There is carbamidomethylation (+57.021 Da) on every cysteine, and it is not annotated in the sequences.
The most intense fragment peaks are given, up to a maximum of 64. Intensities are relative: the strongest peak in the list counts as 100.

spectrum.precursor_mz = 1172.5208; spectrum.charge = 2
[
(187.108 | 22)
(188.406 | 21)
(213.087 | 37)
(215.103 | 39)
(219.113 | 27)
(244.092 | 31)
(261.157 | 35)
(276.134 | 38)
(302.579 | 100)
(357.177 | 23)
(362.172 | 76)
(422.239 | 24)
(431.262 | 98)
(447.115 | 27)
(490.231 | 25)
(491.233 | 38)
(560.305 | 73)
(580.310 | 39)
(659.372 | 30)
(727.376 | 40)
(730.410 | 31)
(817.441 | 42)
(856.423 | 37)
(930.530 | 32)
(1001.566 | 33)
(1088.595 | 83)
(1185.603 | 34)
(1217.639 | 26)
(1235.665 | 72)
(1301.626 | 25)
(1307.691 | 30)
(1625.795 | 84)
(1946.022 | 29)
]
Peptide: DQGSCGSCWAFSAISAVEGINK (99%)
Calculated monoisotopic mass: 2343.0260 Da; Precursor error: +0.5 ppm; Bond coverage: 11 of 21; Protein match: Cysteine proteinase RD21a (KK1_030013, A0A151S0H6); Taxon: Cajanus cajan; Neutral mass: 2343.027 Da; Stretches of unproven order: D1-Q2, G3-A10, G19-I20, N21-K22
Assigned peaks:
  261.157 y2
  431.262 y4
  560.305 y5
  659.372 y6
  730.410 y7
  817.441 y8
  930.530 y9
  1001.566 y10
  1088.595 y11
  1235.665 y12
  244.092 b2
  219.113 int. AF
  357.177 int. AVEG

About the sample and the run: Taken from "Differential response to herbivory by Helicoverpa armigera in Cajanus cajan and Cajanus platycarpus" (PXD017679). organism=Cajanus cajan. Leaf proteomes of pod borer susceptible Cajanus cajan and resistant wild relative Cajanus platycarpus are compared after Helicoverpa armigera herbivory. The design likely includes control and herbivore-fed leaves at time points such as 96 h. Conditions of this sample: material: leaf. The protease used was trypsin. Analysis was carried out on Q Exactive HF.